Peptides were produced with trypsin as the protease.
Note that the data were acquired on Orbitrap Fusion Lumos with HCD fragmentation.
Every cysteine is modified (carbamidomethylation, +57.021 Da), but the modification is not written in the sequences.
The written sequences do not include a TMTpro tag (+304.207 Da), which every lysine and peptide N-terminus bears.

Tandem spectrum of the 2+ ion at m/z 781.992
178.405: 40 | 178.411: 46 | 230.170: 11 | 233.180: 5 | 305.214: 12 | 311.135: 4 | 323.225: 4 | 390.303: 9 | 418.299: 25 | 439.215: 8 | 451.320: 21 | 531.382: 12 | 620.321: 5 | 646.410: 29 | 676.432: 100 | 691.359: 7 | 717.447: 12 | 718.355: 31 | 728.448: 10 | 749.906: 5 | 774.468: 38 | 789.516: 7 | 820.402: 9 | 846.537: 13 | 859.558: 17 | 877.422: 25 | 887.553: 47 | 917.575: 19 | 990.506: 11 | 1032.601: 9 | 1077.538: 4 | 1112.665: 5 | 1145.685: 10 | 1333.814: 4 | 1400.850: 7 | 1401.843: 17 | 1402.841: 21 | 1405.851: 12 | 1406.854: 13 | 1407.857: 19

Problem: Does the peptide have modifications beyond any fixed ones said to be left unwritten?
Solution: None.

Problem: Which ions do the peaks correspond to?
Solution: [(451.320, "y1 +K"), (676.432, "y3 +PQ"), (789.516, "y4 +L"), (846.537, "y5 +G"), (917.575, "y6 +A"), (1032.601, "y7 +D"), (1145.685, "y8 +L"), (418.299, "b1 +L"), (531.382, "b2 +L"), (646.410, "b3 +D"), (717.447, "b4 +A"), (774.468, "b5 +G"), (887.553, "b6 +L"), (1112.665, "b8 +PQ"), (390.303, "a1"), (859.558, "a6"), (305.214, "tag ion")]

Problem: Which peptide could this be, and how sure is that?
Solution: LLDAGLPQK
ID confidence: 99%

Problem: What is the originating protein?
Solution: Heterogeneous nuclear ribonucleoprotein Q (SYNCRIP, O60506), residues 30 to 38.

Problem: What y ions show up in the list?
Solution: y1, y3, y4, y5, y6, y7 and y8.

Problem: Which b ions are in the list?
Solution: b1, b2, b3, b4, b5, b6 and b8.